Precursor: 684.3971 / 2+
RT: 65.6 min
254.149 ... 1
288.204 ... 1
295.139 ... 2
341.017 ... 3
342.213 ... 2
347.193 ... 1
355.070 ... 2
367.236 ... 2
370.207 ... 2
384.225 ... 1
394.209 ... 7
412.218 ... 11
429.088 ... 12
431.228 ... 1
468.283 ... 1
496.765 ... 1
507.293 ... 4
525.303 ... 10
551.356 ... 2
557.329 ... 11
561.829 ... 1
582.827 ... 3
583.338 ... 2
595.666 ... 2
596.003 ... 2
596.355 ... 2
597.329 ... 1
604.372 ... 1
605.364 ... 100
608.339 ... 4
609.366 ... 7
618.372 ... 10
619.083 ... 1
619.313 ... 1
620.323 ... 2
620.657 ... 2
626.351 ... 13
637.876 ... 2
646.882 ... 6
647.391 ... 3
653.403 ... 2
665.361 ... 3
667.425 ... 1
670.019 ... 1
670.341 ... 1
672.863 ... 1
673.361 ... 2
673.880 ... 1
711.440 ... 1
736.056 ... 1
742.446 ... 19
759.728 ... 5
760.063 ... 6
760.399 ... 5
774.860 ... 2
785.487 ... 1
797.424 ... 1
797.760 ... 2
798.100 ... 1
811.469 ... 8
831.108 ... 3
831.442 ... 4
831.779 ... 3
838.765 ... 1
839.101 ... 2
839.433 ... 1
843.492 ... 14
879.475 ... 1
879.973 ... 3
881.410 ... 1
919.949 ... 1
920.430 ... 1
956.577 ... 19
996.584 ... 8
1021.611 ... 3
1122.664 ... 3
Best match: SAPGVITGKPLTLGG
Reliability: 0.99
Chemical formula: C61H106N16O19
Precursor mass error: -1.7 ppm
Intensity explained: 69%
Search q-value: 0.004
Neutral mass: 1366.780 Da
Peptide ends: one end was not made by the enzyme
Order not fixed by the main ion series: S1-A2, P3-V5, G8-K9, P10-L11
Identified fragments: y_4 (347.193), y_6 (557.329), y_8 (742.446), y_9 (843.492), y_10 (956.577), y_13(2+) (605.364), b_5 (412.218), b_6 (525.303), b_7 (626.351), b_9 (811.469), b_11 (1021.611), b_12(2+) (561.829), b_13(2+) (618.372), b_14(2+) (646.882), y_13-H2O(2+) (596.355), b_4-H2O (295.139), b_5-H2O (394.209), b_6-H2O (507.293), b_7-H2O (608.339), b_8-H2O (665.361), b_13-H2O(2+) (609.366), b_14-H2O(2+) (637.876), a_5 (384.225), internal PGV (254.149), internal PGVI (367.236), internal PGVIT (468.283)

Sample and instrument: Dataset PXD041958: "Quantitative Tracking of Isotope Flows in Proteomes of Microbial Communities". Recorded for this sample: organism: acid mine drainage microbial community; material: biofilm; time: time point 0; setting: laboratory bioreactor, 40 °C, aerobic. The proteins had been digested by trypsin. Which instrument and fragmentation? LTQ Orbitrap Velos and CID.